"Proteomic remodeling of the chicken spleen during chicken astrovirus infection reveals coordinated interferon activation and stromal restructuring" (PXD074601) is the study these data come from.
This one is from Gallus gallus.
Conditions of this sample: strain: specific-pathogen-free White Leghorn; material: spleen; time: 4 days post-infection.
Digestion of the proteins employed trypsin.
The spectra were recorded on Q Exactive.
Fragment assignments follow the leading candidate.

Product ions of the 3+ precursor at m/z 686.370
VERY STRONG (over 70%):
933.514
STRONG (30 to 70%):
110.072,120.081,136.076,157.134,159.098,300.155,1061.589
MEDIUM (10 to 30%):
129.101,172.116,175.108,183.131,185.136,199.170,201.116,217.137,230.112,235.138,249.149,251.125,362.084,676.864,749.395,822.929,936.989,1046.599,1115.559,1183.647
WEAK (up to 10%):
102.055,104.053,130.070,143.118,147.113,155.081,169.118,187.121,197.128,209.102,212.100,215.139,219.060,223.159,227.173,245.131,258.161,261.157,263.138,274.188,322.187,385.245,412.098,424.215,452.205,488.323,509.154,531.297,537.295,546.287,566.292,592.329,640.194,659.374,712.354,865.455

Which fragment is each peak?
274.19 = y2 | 488.32 = y4 | 933.51 = y8 | 1046.60 = y9 | 1183.65 = y10 | 592.33 = y10++ | 749.40 = y13++ | 822.93 = y14++ | 936.99 = y16++ | 300.16 = b3 | 157.13 = a2 | 197.13 = int IT-H2O | 209.10 = int AH | 215.14 = int IT | 261.16 = int LF | 322.19 = int AHL | 452.21 = int GWAH | 110.07 = imm. H | 120.08 = imm. F | 136.08 = imm. Y

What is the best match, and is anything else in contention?
LADLFGWAHLPNAYITVR
Match confidence: firm
Other candidates: nothing close